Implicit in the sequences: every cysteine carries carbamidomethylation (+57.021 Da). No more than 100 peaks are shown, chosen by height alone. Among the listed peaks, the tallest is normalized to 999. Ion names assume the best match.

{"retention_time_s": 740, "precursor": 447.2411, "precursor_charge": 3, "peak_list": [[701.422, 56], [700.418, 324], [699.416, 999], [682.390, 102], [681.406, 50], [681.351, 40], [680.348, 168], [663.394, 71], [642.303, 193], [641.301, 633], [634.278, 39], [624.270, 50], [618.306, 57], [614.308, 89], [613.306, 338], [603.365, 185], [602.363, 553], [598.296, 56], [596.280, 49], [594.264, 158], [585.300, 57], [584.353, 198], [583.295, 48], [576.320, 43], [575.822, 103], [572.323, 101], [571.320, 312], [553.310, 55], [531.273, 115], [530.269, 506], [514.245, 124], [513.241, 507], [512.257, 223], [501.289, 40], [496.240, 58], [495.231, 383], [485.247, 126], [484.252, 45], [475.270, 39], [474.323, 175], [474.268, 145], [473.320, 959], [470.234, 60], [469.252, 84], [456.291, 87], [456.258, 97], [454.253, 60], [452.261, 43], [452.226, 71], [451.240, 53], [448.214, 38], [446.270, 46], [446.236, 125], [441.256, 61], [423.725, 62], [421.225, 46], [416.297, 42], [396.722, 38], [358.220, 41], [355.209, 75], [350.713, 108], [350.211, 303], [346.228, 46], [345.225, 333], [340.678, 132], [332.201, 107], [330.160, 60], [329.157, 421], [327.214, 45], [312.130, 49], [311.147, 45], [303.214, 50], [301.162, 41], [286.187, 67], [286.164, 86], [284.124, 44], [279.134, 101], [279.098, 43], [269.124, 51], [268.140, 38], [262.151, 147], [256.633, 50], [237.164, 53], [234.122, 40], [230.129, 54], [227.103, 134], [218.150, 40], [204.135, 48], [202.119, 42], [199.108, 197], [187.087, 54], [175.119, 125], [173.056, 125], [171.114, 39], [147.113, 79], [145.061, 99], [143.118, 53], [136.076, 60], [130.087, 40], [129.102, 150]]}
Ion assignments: y1-H2O (129.102), y1-NH3 (130.087), internal GL-CO (143.118), a1 (145.061), y1 (147.113), internal GL (171.114), b1 (173.056), internal PE-CO (199.108), internal PE (227.103), y4++ (237.164), internal PEG (284.124), y2-NH3 (286.187), a2 (301.162), y2 (303.214), b2-H2O (311.147), b2-NH3 (312.130), internal GLR (327.214), b2 (329.157), b2 iso1 (330.160), y6++ (350.211), y6++ iso1 (350.713), y3 (416.297), internal EGLR (456.258), y4-NH3 (456.291), internal RPSQ (469.252), y4 (473.320), y4 iso1 (474.323), a4 (485.247), b4-H2O (495.231), b4 (513.241), b4 iso1 (514.245), internal PEGLR (553.310), y10-NH3++ (575.822), y10-NH3++ iso1 (576.320), y5-H2O (584.353), y5 (602.363), y5 iso1 (603.365), a5 (613.306), a5 iso1 (614.308), b5-NH3 (624.270), b5 (641.301), b5 iso1 (642.303), y6-H2O (681.406), y6-NH3 (682.390), y6 (699.416), y6 iso1 (700.418), y6 iso2 (701.422)
Assignment: (+43.01)-ERPSQPEGLRK
Match probability: 99%
Modifications: carbamylation on the N-terminus
Chemical formula: C55H94N20O19
Theoretical neutral mass: 1338.7004 Da
Matched intensity: 65%
Bond coverage: 9 of 10
Protein match: Eukaryotic translation initiation factor 4 gamma 1 (EIF4G1, Q04637)
Position in protein: 1196-1206
Observed mass: 1338.701 Da

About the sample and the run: Organism: Homo sapiens. Conditions of this sample: clinical group: histologically normal; time: adult; material: monocytes; extract: basic reversed-phase peptide fractionation; method: basic reversed-phase fractionation, LTQ Orbitrap Elite; fraction: 08. Proteins were subjected to digestion with trypsin. Fragmentation was carried out by HCD.